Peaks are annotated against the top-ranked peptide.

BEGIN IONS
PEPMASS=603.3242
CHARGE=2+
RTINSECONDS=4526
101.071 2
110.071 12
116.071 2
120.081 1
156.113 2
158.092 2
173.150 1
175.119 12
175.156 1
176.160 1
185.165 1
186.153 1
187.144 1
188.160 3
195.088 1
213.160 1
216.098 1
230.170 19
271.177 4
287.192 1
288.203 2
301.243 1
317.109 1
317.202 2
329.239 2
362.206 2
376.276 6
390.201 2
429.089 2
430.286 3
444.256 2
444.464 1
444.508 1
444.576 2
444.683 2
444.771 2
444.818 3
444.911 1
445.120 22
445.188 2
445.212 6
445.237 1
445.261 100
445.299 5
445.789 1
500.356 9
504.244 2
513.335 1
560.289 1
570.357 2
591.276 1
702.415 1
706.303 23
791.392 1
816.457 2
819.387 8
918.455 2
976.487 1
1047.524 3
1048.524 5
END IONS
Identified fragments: 175.119 y1 +R | 288.203 y2 +I | 500.356 y4 +LV | 702.415 y6 +SD | 816.457 y7 +N | 390.201 b1 +[TMT6plex]-C[Carbamidomethyl] | 504.244 b2 +N | 591.276 b3 +S | 706.303 b4 +D | 819.387 b5 +L | 918.455 b6 +V | 158.092 y1-NH3 | 271.177 y2-NH3 | 362.206 a1 | 791.392 a5 | 317.109 internal NSD | 230.170 whole tag
ID: [TMT6plex]-C[Carbamidomethyl]NSDLVIR
Probability correct: 90%
Modifications: a TMT 6/10/11-plex tag on the N-terminus and carbamidomethylation on C1
Formula: C47[13C]4H89N14[15N]O16S
Calculated monoisotopic mass: 1204.6437 Da
Precursor error: -8.2 ppm
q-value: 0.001
Termini: one end was not made by the enzyme

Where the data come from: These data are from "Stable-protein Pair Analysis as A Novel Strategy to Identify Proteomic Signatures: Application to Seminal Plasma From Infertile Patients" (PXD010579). Sample from Homo sapiens. Experimental condition: material: seminal plasma. Cleaved with trypsin. Setup: LTQ Orbitrap Velos, HCD.